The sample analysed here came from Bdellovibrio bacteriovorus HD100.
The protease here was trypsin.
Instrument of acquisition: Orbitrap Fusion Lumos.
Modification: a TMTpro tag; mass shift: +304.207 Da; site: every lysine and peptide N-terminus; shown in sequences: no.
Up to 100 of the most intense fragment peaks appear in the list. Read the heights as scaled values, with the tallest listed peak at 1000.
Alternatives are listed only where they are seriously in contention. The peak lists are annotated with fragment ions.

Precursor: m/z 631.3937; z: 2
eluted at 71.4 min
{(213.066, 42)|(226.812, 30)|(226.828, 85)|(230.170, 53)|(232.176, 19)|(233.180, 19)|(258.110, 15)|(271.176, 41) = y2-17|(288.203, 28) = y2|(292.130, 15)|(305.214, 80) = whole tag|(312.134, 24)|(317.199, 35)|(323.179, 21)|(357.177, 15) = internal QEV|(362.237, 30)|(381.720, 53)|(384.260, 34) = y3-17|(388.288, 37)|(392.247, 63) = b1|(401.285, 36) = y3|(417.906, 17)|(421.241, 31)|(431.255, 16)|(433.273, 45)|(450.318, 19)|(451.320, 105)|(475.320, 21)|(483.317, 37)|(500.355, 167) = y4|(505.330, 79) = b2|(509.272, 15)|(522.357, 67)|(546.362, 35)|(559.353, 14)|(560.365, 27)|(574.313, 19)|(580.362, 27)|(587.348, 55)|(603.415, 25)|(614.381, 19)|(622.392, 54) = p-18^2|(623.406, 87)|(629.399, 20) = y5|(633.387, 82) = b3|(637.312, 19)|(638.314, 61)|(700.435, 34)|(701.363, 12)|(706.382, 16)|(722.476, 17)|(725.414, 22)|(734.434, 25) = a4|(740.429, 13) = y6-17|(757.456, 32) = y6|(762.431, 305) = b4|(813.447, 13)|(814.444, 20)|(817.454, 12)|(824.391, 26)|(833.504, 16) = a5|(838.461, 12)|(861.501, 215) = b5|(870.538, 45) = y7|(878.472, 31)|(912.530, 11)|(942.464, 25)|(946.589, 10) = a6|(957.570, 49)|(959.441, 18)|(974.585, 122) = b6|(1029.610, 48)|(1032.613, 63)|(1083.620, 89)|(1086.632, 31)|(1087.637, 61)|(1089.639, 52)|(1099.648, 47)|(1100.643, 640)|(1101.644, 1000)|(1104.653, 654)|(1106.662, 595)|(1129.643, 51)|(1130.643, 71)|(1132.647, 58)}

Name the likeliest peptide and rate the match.
SLQEVLLR
Probability: 99%

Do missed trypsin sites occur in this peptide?
Missed cleavages: none.

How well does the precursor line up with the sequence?
The theoretical m/z is 631.3936, which gives an error of +0.2 ppm.

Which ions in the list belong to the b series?
b1, b2, b3, b4, b5 and b6.